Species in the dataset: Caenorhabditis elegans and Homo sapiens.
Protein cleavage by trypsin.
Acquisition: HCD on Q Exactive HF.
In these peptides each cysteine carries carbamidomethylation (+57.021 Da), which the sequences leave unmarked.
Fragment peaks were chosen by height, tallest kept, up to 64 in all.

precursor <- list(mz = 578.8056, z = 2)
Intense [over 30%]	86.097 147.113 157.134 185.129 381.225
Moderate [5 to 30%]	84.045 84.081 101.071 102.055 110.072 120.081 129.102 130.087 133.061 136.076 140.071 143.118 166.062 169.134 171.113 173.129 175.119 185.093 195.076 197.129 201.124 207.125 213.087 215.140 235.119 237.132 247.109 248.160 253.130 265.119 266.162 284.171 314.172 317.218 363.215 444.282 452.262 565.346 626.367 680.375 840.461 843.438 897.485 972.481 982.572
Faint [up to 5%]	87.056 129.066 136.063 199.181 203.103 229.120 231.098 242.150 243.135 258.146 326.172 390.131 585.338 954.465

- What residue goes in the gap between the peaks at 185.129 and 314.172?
  The residue mass of glutamate (E) is 129.043, which matches the gap of 129.043.

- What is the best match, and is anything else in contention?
  AIEYDLAPHK - 0.99

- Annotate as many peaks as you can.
  84.05: immonium E-H2O; 84.08: immonium K-NH3; 86.10: immonium L/I; 102.06: immonium E; 110.07: immonium H; 129.10: y1-H2O; 130.09: y1-NH3; 136.08: immonium Y; 147.11: y1; 157.13: a2; 185.13: b2; 201.12: internal-DL-CO; 207.13: internal-PH-CO; 215.14: internal-IE-CO; 229.12: internal-DL; 235.12: internal-PH; 243.14: internal-IE; 266.16: y2-H2O; 284.17: y2; 314.17: b3; 363.22: y3-H2O; 381.23: y3; 452.26: y4; 565.35: y5; 680.38: y6; 843.44: y7; 954.47: y8-H2O; 972.48: y8

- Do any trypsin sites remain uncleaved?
  No, none.

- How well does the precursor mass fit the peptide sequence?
  A theoretical m/z of 578.8035 puts the error at +3.6 ppm.